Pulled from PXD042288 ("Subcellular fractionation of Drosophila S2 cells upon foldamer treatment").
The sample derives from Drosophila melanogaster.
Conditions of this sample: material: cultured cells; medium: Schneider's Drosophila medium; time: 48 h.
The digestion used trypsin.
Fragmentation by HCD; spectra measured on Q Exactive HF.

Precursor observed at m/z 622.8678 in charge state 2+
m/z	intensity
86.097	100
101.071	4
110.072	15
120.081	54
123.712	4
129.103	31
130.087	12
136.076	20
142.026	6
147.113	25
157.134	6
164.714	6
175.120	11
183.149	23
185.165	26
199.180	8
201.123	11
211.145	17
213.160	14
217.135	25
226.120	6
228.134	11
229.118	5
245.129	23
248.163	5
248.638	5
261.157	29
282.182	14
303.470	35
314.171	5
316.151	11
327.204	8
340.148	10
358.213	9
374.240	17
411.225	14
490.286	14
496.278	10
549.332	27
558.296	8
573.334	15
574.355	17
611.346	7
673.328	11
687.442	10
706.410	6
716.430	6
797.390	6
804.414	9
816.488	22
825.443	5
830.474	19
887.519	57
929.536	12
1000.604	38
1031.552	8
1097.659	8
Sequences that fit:
1. FPLAEITVLNK (99%)
Modified residues: none; Molecular formula: C59H97N13O16; Calculated monoisotopic mass: 1243.7176 Da; Precursor error: +2.7 ppm; Share of listed intensity explained: 70%; Bond coverage: 9 of 10; Order not shown by the fragments: T7-V8
Interpreted peaks: 147.113 y1 | 261.157 y2 | 374.240 y3 | 574.355 y5 | 687.442 y6 | 816.488 y7 | 887.519 y8 | 1000.604 y9 | 1097.659 y10 | 549.332 y10^2 | 245.129 b2 | 358.213 b3 | 558.296 b5 | 129.103 y1-18 | 130.087 y1-17 | 217.135 a2 | 183.149 int PL-28 | 185.165 int VL-28 | 201.123 int TV | 211.145 int PL | 213.160 int VL | 228.134 int LN | 282.182 int PLA | 314.171 int LAE | 327.204 int VLN | 411.225 int PLAE | 86.097 Imm-L/I | 120.081 Imm-F